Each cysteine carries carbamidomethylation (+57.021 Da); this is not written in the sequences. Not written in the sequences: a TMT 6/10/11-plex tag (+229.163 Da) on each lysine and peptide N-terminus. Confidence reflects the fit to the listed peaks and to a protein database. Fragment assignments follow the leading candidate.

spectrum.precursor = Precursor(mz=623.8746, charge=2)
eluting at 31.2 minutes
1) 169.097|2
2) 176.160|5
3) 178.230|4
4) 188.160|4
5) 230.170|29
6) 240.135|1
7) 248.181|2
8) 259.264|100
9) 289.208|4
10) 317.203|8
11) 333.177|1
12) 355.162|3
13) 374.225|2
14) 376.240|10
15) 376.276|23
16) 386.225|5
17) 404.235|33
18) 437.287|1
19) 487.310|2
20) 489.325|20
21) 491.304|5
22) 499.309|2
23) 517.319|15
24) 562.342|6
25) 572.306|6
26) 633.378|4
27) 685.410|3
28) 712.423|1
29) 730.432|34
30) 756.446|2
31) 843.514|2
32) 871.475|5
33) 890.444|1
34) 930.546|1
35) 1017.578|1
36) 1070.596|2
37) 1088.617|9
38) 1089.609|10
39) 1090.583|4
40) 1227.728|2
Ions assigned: 169.097 is int PA | 230.170 is cleaved tag | 240.135 is int PAA | 289.208 is a1 | 317.203 is b1 | 355.162 is int PAAD | 376.240 is a2 | 376.276 is y1 | 386.225 is b2-H2O | 404.235 is b2 | 489.325 is a3 | 491.304 is y2 | 499.309 is b3-H2O | 517.319 is b3 | 562.342 is y3 | 633.378 is y4 | 685.410 is b5 | 712.423 is y5-H2O | 730.432 is y5 | 756.446 is b6 | 843.514 is y6 | 871.475 is b7 | 930.546 is y7
Proposed sequence: SSIPAADK 99%
Error: +1.0 ppm
Explained intensity: 58%
Precursor neutral mass: 1245.735 Da
Order not fixed by the main ion series: none

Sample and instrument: Organism: Bacillus subtilis PY79. Conditions of this sample: strain: PY79; material: mature spores; extract: high pH reversed-phase peptide fraction; fraction: 3. The peptides result from digestion with trypsin. The spectra were recorded on Orbitrap Fusion.